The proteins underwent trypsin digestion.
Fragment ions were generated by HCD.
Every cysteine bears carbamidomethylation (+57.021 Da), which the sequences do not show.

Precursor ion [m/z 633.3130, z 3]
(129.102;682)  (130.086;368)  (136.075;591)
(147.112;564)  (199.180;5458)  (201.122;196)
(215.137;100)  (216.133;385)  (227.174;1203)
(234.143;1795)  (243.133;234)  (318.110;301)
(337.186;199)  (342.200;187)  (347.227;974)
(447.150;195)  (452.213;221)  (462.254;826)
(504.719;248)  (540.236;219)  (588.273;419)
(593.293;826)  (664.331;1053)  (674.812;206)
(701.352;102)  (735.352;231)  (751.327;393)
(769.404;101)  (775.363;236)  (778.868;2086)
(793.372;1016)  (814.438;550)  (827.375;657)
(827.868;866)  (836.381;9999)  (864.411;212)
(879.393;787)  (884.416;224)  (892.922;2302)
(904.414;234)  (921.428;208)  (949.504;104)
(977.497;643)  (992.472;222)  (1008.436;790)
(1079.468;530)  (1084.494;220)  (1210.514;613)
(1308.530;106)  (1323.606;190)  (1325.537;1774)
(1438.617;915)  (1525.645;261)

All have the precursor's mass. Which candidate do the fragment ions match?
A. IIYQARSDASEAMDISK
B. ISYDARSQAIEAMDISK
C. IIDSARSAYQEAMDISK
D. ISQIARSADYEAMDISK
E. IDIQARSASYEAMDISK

The answer is IIDSARSAYQEAMDISK, option C. b and y ion matches: 10 for A, 12 for B, 17 for C, 9 for D and 10 for E.

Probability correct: 99%
Assigned peaks:
mz,ion
129.10,y1-H2O
130.09,y1-NH3
136.08,imm. Y
147.11,y1
199.18,a2
201.12,int(IS)
216.13,y2-H2O
227.17,b2
234.14,y2
318.11,int(AMD)
342.20,b3
347.23,y3
447.15,int(EAMD)
452.21,y8-H2O^2+
462.25,y4
593.29,y5
664.33,y6
735.35,y13^2+
775.36,y7-H2O
778.87,y14^2+
793.37,y7
814.44,b8
827.38,y15-H2O^2+
827.87,y15-NH3^2+
836.38,y15^2+
884.42,y16-NH3^2+
892.92,y16^2+
921.43,y8
949.50,a9
977.50,b9
1084.49,y9